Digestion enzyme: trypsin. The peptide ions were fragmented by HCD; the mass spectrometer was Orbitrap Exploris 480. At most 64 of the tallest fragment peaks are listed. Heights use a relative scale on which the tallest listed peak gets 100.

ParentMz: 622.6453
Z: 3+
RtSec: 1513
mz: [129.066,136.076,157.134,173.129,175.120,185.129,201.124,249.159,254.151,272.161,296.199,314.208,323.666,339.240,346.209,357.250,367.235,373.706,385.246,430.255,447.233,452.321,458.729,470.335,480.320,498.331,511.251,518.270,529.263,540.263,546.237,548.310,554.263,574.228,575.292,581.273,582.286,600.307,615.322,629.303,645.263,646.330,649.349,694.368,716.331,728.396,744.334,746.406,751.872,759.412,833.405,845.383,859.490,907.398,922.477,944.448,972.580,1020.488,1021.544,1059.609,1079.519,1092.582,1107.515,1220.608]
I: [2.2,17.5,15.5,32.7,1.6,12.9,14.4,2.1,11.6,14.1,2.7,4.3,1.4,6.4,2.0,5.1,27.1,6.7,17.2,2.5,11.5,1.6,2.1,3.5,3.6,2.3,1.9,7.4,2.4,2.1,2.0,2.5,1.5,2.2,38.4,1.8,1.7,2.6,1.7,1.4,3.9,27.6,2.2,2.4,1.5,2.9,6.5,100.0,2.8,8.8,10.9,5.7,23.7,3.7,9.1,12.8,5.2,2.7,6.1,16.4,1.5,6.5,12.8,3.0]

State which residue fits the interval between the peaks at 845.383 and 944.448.
The interval measures 99.065 and matches valine (V), residue mass 99.068.

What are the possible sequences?
SLYDTGHAVYLAGAGNTR
Confidence: 99%

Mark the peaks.
y6 (575.292) | a2 (173.129) | y7 (646.330) | imm(Y) (136.076) | LA-CO internal (157.134) | b2 (201.124) | LA internal (185.129) | b9 (944.448) | b10 (1107.515) | y4 (447.233) | y16^2 (833.405) | y9 (922.477) | y8 (759.412) | y5 (518.270) | y11 (1092.582) | y10 (1021.544) | b8 (845.383) | b11 (1220.608) | y15^2 (751.872) | AG internal (129.066) | y12^2 (615.322) | y1 (175.120) | b10^2 (554.263) | a10 (1079.519) | y7^2 (323.666) | y7-NH3 (629.303)